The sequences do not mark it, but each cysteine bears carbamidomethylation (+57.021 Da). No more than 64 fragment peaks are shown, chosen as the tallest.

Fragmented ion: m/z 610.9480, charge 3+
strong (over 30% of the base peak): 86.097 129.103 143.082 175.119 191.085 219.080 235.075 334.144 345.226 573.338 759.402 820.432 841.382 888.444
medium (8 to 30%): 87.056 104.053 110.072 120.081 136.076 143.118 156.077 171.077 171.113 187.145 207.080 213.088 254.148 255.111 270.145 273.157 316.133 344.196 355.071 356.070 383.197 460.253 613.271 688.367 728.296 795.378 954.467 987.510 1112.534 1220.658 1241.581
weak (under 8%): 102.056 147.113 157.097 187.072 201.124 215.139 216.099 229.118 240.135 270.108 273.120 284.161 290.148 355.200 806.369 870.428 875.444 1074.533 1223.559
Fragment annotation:
86.097	L/I immonium
102.056	E immonium
104.053	M immonium
110.072	H immonium
175.119	y1
191.085	a2
216.099	int(AGS)
219.080	b2
273.120	y2-NH3
290.148	y2
613.271	y5
728.296	y6
841.382	y7
954.467	y8
1112.534	y10
1223.559	y11-H2O
1241.581	y11
Candidate: SMAGSGVEGTIIS(fo)GHEDR 90%
Modified residues: formylation on S13
Theoretical neutral mass: 1829.8214 Da
Precursor mass error: +0.4 ppm
Intensity explained: 32%
Bonds covered: 9 of 17
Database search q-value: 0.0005
Order not fixed by the main ion series: S1-M2, A3-V7, G9-T10, G14-E16

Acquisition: Taxon: Sordaria macrospora. Sample details: material: mycelium; medium: Sordaria Westergaard's medium with 50 nM biotin and 40 mg/L arginine; time: 4 days growth; treatment: biotin boost 10 µM, 30 min; extract: biotin affinity purification (Strep-Tactin). Proteins were digested with trypsin. Acquisition was done on Q Exactive HF. These are deconvoluted peaks, so an ion of higher charge, the precursor included, can appear at its 1+ m/z.